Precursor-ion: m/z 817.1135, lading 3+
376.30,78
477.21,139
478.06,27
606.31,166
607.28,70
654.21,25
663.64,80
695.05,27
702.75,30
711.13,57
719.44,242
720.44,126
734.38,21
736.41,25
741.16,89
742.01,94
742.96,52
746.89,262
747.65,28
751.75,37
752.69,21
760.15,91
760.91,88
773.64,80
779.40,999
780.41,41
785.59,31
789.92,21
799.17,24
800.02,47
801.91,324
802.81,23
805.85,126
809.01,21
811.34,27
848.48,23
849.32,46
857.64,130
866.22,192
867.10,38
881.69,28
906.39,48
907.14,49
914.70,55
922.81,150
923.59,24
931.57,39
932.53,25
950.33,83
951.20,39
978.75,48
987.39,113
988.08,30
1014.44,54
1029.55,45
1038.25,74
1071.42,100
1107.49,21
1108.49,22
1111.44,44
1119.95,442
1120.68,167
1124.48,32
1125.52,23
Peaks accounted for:
779.40,y(19)+++
1119.95,y(18)++
746.89,y(18)+++
719.44,y(4)
866.22,b(16)++
606.31,y(3)
922.81,b(17)++
477.21,y(2)
805.85,y(12)++
720.44,y(4) M+1
987.39,b(18)++
1071.42,y(17)++
760.15,b(14)++
950.33,y(15)++ or b(9)-H2O
663.64,y(10)++
376.30,y(1)
607.28,y(3) M+1
931.57,y(6)
1124.48,b(10)
478.06,y(2) M+1
932.53,y(6) M+1
1125.52,b(10) M+1
Possible identities:
* NPPNQSSNERPPSLLVIETK[TMT6plex] [98%]
Modifications: a TMT 6/10/11-plex tag on K20 | Share of listed intensity explained: 62% | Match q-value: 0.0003

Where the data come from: Sample species: Homo sapiens. Sample details: strain: SH-SY5Y; material: cell lysate; extract: streptavidin enrichment of probe-labelled proteins. enzyme=trypsin. Acquisition details: instrument Orbitrap Fusion Lumos, fragmentation CID. MS2 resolution: low (0.5 m/z tolerance).